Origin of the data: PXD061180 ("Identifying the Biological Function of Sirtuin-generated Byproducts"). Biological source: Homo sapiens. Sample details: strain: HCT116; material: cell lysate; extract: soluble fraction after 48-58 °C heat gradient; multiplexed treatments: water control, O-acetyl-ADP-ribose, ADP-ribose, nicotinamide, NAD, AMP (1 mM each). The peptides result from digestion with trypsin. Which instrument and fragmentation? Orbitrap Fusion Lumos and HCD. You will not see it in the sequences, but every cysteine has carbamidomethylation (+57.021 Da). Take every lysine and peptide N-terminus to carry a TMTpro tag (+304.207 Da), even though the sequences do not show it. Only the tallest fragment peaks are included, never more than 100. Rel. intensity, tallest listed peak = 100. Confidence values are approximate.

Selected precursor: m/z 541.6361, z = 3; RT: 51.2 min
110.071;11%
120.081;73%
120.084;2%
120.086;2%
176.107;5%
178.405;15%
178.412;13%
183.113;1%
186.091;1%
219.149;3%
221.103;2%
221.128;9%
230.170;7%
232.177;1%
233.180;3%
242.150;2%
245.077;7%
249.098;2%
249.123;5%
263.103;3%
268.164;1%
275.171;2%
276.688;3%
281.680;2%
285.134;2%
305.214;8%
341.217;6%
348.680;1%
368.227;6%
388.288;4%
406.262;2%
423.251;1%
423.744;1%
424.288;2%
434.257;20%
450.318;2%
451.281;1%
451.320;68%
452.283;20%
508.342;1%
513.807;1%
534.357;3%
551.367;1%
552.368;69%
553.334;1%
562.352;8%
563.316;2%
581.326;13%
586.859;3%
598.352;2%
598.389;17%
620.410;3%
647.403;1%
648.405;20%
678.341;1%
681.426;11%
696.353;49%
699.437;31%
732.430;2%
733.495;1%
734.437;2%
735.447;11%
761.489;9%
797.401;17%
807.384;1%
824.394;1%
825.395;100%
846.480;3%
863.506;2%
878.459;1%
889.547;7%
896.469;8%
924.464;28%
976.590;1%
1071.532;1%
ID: EFDEVFTK 0.99
PTMs: only the fixed ones
Molecular formula: C63[13C]14H117N11[15N]4O22
Explained intensity: 72%
From protein: Coiled-coil domain-containing protein 117 (CCDC117, Q8IWD4)
Location: 188-195
Organism: Homo sapiens
Observed mass: 1621.886 Da
Order not fixed by the main ion series: none
Ion assignments: [(120.081, "Imm-F"), (221.128, "internal FT-CO"), (245.077, "internal DE"), (249.123, "internal FT"), (263.103, "internal FD"), (276.688, "y2++"), (305.214, "cleaved tag"), (341.217, "y3-H2O++"), (406.262, "a1+"), (434.257, "b1+"), (451.320, "y1+"), (534.357, "y2-H2O+"), (552.368, "y2+"), (553.334, "a2+"), (563.316, "b2-H2O+"), (581.326, "b2+"), (678.341, "b3-H2O+"), (681.426, "y3-H2O+"), (696.353, "b3+"), (699.437, "y3+"), (797.401, "a4+"), (807.384, "b4-H2O+"), (825.395, "b4+"), (896.469, "a5+"), (924.464, "b5+"), (1071.532, "b6+")]
Likely co-fragmented peptide: FPVIQHFK, 3+, precursor 542.00. Ions: y2+ 598.389, b3+ 648.405, y3+ 735.447, b4+ 761.489, y4+ 863.506, b5+ 889.547, y5+ 976.590